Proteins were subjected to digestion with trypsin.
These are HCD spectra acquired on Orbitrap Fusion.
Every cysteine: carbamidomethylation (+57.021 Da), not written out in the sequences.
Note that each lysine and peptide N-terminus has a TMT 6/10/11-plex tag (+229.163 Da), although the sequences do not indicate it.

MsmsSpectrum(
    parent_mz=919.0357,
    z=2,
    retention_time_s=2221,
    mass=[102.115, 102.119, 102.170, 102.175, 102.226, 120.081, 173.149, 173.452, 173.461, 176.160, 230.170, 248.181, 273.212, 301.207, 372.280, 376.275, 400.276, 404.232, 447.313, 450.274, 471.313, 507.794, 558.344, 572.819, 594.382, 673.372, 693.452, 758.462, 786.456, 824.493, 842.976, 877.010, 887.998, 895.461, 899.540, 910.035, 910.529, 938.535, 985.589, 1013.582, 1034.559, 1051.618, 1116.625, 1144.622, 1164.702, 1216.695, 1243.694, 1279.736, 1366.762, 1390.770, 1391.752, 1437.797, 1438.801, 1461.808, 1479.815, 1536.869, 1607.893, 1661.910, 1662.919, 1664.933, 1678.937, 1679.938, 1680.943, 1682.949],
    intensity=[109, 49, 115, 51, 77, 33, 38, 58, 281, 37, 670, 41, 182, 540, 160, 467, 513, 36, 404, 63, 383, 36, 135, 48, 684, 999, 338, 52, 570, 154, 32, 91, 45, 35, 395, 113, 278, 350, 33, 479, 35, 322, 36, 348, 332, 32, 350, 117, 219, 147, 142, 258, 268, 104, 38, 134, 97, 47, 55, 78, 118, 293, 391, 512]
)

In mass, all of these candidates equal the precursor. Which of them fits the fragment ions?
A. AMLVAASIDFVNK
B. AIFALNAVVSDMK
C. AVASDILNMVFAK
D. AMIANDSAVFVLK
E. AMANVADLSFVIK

C. In terms of matched b and y ions, the counts are 5 for A, 4 for B, 24 for C, 4 for D and 4 for E.

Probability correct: 99%
Identified fragments: 120.081 F immonium; 230.170 intact tag; 273.212 a1; 301.207 b1; 372.280 a2; 376.275 y1; 400.276 b2; 447.313 y2; 471.313 b3; 558.344 b4; 594.382 y3; 673.372 b5; 693.452 y4; 758.462 a6; 786.456 b6; 824.493 y5; 899.540 b7; 910.035 parent-H2O 2+; 910.529 parent-NH3 2+; 938.535 y6; 985.589 a8; 1013.582 b8; 1051.618 y7; 1116.625 a9; 1144.622 b9; 1164.702 y8; 1243.694 b10; 1279.736 y9; 1366.762 y10; 1390.770 b11; 1437.797 y11; 1438.801 y11 iso1; 1461.808 b12; 1536.869 y12